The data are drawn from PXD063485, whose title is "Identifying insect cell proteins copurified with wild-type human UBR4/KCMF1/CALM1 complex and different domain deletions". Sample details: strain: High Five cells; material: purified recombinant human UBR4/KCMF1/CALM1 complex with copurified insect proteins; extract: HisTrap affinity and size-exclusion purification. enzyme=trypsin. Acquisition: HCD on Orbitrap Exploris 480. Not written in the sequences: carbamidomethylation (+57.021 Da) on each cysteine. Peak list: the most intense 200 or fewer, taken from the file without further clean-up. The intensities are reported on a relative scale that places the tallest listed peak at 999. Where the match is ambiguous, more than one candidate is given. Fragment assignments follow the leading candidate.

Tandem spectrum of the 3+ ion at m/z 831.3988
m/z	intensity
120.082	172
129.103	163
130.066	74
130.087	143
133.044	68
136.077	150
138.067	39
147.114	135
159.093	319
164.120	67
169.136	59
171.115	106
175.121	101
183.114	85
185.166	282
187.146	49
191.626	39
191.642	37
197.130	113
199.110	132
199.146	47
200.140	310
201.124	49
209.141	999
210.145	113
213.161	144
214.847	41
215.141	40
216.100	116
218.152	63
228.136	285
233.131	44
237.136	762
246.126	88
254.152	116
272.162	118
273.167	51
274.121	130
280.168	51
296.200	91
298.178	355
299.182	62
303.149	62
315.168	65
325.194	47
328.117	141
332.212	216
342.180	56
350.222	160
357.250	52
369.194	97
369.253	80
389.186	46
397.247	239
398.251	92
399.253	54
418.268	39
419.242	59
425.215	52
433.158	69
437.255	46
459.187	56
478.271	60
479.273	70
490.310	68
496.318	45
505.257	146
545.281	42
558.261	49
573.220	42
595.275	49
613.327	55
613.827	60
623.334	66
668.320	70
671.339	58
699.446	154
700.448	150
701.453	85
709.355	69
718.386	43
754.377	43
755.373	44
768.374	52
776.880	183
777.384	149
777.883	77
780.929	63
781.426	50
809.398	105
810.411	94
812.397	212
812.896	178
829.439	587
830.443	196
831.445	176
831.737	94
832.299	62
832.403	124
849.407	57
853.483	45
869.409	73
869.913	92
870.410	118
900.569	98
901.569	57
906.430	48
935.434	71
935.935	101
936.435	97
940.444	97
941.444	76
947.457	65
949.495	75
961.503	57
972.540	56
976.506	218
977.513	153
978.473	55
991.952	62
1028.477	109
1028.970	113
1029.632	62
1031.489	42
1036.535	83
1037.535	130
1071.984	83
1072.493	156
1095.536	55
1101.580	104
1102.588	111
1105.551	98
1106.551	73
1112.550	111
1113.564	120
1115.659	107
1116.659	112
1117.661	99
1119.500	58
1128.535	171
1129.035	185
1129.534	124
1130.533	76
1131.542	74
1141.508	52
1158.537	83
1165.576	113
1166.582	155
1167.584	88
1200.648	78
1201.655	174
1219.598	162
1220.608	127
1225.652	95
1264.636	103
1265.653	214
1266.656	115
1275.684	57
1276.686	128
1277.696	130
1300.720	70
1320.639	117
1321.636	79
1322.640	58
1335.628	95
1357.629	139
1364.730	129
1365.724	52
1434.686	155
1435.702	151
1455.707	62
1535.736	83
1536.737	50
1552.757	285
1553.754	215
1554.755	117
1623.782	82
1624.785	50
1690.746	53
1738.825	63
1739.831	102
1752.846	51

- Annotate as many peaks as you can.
  147.114,y1
218.152,y2
949.495,y8
1112.550,y9
1225.652,y10
613.327,y10++
1455.707,y12
1552.757,y13
776.880,y13++
1623.782,y14
812.397,y14++
1738.825,y15
869.913,y15++
935.434,y16++
1028.477,y17++
1071.984,y18++
1128.535,y19++
237.136,b2
350.222,b3
437.255,b4
623.334,b5
754.377,b6
869.409,b7
940.444,b8
129.103,y1-H2O
130.087,y1-NH3
200.140,y2-H2O
201.124,y2-NH3
315.168,y3-NH3
558.261,y5-NH3
1095.536,y9-NH3
1535.736,y13-NH3
768.374,y13-NH3++
332.212,b3-H2O
419.242,b4-H2O
1072.493,b18-NH3++
209.141,a2
328.117,internal-PDD
433.158,internal-WMD
120.082,immonium F
136.077,immonium Y
159.093,immonium W
210.145,a2 isotope
613.827,y10++ isotope
777.384,y13++ isotope
777.883,y13++ 2nd isotope
812.896,y14++ isotope
870.410,y15++ isotope
935.935,y16++ isotope
936.435,y16++ 2nd isotope
941.444,b8 isotope
1028.970,y17++ isotope
1129.035,y19++ isotope
1129.534,y19++ 2nd isotope
1536.737,y13-NH3 isotope
1553.754,y13 isotope
1554.755,y13 2nd isotope
1624.785,y14 isotope
1739.831,y15 isotope

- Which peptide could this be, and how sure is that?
  HVISWMDAPDDLYFRANENAK
Probability: 0.90

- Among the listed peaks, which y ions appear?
  y1, y2, y8, y9, y10, y12, y13, y14, y15, y16, y17, y18 and y19.

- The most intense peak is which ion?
  The peak at m/z 209.141 is the ion a2, which here means the first 2 residues (HV), charge 1+, minus CO.

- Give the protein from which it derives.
  Metastasis-associated protein MTA3 (LOC113504993, A0A7E5WRR6), residues 767 to 787.

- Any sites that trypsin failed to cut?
  1 found, after R15.